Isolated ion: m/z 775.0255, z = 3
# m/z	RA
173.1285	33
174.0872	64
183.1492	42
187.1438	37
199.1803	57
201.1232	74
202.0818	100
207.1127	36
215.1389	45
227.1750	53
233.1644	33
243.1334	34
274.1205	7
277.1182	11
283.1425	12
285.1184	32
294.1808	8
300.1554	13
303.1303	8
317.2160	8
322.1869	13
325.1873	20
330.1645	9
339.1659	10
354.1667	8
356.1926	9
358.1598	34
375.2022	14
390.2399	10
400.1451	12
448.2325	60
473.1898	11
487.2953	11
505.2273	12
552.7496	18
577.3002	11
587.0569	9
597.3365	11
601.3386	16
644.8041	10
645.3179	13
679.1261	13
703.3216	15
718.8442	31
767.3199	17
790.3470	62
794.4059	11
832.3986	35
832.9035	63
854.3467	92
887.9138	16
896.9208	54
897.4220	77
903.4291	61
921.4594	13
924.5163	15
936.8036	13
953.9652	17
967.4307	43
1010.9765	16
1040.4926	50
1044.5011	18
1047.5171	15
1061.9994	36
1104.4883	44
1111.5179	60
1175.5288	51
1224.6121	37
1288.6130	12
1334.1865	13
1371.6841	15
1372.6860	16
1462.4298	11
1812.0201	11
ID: NSTDLEDLFIAHISGM[Oxidation]DAMAR
Confidence: 0.95
PTMs: oxidation on M16 | Precursor error: -3.2 ppm | Bond coverage: 11 of 20 | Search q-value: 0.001 | Neutral mass: 2322.055 Da
Fragment matches: a2 = 174.09 | b2 = 202.08 | internal-AMA = 274.12 | b3-H2O = 285.12 | b3 = 303.13 | internal-IAH = 322.19 | internal-TDL = 330.16 | internal-DLE = 358.16 | b4-H2O = 400.15 | y4 = 448.23 | internal-DLED = 473.19 | internal-EDLF = 505.23 | y10²⁺ = 552.75 | y12²⁺ = 644.80 | y7-CH4SO = 703.32 | y7 = 767.32 | y8-CH4SO = 790.35 | y15²⁺ = 832.40 | y15²⁺ isotope = 832.90 | y8 = 854.35 | y16-H2O²⁺ = 887.91 | y16²⁺ = 896.92 | y16²⁺ isotope = 897.42 | y9-CH4SO = 903.43 | y9 = 967.43 | y18²⁺ = 1010.98 | y10-CH4SO = 1040.49 | y10 = 1104.49 | y11 = 1175.53 | y12-CH4SO = 1224.61 | y12 = 1288.61 | y13-CH4SO = 1371.68 | y13-CH4SO isotope = 1372.69

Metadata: Digestion of the proteins employed trypsin. Spectrometer: Q Exactive HF.